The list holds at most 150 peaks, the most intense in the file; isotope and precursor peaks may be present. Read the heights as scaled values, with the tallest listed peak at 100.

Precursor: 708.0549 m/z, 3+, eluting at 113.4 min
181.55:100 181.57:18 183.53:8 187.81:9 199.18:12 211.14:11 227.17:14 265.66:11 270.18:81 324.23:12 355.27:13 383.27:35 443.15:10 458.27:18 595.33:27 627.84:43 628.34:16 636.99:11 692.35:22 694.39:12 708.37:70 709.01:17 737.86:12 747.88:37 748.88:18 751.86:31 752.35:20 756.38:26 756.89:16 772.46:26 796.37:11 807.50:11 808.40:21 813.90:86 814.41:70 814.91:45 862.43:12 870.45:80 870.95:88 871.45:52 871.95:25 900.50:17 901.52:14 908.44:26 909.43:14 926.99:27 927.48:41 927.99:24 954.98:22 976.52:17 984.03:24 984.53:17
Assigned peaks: y4 (458.27) | y5 +H (595.33) | y6 +V (694.39) | y11(2+) (627.84) | y13(2+) +QE (756.38) | y14(2+) +D (813.90) | y15(2+) +L (870.45) | y16(2+) +L (926.99) | b3 +GVL (270.18) | b4 +L (383.27) | y13-NH3(2+) (747.88) | a4 (355.27) | int. LL-CO (199.18) | int. LL (227.17) | y11(2+) isotope (628.34) | y13(2+) isotope (756.89) | y14(2+) isotope (814.41) | y14(2+) 2nd isotope (814.91) | y15(2+) isotope (870.95) | y15(2+) 2nd isotope (871.45) | y15(2+) 3rd isotope (871.95) | y16(2+) isotope (927.48) | y16(2+) 2nd isotope (927.99)
Assignment: GVLLLDQEGGFWLVHSVPR (confidence 99%)
Calculated mass: 2121.1371 Da; Precursor error: +2.7 ppm; Intensity explained: 59%; Bond coverage: 8 of 18; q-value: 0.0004; Neutral mass: 2121.143 Da; Residues the ladder does not order: G1-L3, Q7-E8, G9-L13, S16-R19

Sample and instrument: The sample was obtained from Mus musculus. Digest: trypsin. Spectra from LTQ Orbitrap Elite, fragmentation method HCD.